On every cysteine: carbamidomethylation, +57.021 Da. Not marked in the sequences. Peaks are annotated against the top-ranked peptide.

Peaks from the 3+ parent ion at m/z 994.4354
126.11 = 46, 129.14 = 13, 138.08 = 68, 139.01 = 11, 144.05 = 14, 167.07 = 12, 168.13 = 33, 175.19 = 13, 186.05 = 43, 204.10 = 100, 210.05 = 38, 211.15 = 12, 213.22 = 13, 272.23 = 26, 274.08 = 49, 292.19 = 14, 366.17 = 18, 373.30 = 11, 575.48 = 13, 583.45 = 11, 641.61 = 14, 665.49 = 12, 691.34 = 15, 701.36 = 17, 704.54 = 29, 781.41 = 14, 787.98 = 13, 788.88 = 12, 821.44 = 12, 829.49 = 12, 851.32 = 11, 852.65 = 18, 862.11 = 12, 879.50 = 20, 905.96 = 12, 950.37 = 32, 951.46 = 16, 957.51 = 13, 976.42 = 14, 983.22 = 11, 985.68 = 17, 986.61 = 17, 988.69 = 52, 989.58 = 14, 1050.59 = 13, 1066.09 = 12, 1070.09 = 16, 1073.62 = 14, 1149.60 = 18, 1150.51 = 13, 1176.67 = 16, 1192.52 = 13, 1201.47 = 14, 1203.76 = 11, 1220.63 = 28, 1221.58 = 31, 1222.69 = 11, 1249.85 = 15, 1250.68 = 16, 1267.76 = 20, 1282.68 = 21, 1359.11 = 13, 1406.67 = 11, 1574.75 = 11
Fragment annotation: 175.19 y1 +R, 272.23 y2 +P, 186.05 y3++ +V, 701.36 y6 +GLC, 829.49 y7 +Q, 957.51 y8 +Q, 1201.47 y10 +ED, 1574.75 y13 +PFQ[Deamidated], 787.98 y13++, 988.69 y16++ +CLQ, 1249.85 y21++, 691.34 b7, 851.32 b8 +C, 583.45 b11++ +GPC, 1406.67 b13 +LQ
Proposed sequence: CPPGAHACGPCLQPFQ[Deamidated]EDQQGLCVPR with an M+1 precursor
P(correct): 0.80
Not ruled out: CPPGAHACGPCLQ[Deamidated]PFQ[Deamidated]EDQQGLCVPR (confidence 0.10); something else (confidence 0.10)
Source protein: Neural proliferation differentiation and control protein 1 (NPDC1, Q9NQX5)
Protein positions: 56-81
Organism: Homo sapiens

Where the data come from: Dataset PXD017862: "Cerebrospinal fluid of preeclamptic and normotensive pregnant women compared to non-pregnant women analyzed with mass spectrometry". Sampled organism(s): Homo sapiens. Conditions of this sample: material: cerebrospinal fluid; clinical group: non-pregnant. Cleavage enzyme: trypsin. Measured on Orbitrap Fusion Lumos (HCD). MS2 resolution: low (0.5 m/z tolerance).